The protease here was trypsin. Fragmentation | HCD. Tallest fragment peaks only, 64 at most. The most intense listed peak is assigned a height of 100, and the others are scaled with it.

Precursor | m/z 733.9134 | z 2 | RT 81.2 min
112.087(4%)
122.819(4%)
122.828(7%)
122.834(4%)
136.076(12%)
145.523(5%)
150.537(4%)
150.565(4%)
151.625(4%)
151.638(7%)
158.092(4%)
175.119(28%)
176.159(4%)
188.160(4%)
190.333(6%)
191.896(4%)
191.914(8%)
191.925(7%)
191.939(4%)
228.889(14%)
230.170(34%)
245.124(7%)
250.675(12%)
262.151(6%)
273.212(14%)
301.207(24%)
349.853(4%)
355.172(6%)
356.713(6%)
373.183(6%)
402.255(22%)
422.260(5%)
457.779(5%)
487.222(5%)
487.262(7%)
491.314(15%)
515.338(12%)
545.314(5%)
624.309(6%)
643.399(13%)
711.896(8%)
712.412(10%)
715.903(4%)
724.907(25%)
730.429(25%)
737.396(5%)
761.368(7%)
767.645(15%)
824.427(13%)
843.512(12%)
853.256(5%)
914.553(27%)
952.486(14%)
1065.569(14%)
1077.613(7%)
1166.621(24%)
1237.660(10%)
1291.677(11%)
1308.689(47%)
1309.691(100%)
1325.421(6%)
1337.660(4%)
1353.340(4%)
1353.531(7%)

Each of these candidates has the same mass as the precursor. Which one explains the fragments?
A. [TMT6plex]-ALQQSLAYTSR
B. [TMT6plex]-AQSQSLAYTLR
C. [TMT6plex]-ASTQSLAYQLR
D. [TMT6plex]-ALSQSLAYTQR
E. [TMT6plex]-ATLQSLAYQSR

[TMT6plex]-ATLQSLAYQSR, choice E.

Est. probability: 0.99
Fragment ions: intact tag (230.17), y1+ (175.12), b7+ (914.55), p-H2O++ (724.91), b5+ (730.43), b1+ (301.21), y10+ (1166.62), b2+ (402.26), y8+ (952.49), a1+ (273.21), y9+ (1065.57), y7+ (824.43), b4+ (643.40), immonium Y (136.08), b3+ (515.34), b6+ (843.51), b5-H2O+ (712.41), b8+ (1077.61), y2-NH3+ (245.12), y5+ (624.31), y3-NH3+ (373.18), y2+ (262.15), y6+ (737.40), y1-NH3+ (158.09), immonium R-NH3 (112.09)